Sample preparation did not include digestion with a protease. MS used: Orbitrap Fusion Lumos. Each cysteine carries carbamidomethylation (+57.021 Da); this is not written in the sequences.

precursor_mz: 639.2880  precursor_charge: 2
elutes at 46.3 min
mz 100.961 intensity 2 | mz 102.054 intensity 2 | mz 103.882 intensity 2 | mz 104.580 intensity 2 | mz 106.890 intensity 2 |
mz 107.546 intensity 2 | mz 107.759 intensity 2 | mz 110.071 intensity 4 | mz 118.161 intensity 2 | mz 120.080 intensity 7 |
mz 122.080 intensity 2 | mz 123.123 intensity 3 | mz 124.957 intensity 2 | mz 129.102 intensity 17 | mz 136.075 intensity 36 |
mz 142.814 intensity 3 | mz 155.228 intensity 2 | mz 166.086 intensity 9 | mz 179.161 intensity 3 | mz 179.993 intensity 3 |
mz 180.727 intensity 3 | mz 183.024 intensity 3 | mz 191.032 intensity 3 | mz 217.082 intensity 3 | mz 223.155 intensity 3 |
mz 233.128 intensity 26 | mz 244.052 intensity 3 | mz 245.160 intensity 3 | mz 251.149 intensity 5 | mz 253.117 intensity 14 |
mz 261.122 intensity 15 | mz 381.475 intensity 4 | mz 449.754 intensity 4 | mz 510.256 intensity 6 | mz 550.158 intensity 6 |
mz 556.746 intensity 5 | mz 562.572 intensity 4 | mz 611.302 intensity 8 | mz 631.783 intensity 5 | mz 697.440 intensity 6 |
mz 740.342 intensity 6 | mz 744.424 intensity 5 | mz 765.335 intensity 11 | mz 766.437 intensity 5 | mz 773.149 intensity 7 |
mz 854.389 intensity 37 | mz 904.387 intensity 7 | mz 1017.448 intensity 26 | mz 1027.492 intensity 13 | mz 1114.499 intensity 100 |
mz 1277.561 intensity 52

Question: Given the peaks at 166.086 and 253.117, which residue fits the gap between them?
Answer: Taking the difference yields 87.031, in agreement with serine (S), residue mass 87.032.

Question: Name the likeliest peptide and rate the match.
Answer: {"YPYNETKESF": 0.99}

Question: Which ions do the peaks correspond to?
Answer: 102.054 is imm E | 120.080 is imm F | 136.075 is imm Y | 166.086 is y1+ | 217.082 is int ES | 233.128 is a2+ | 253.117 is y2+ | 261.122 is b2+ | 510.256 is y4+ | 556.746 is b9++ | 611.302 is y5+ | 740.342 is y6+ | 854.389 is y7+ | 1017.448 is y8+ | 1114.499 is y9+ | 1277.561 is p+

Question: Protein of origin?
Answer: Zinc finger protein 189 (ZNF189, O75820, Homo sapiens), residues 428 to 437.

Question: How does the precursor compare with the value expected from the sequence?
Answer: The error is +0.2 ppm, given a calculated m/z of 639.2879.

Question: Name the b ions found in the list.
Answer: b2 and b9.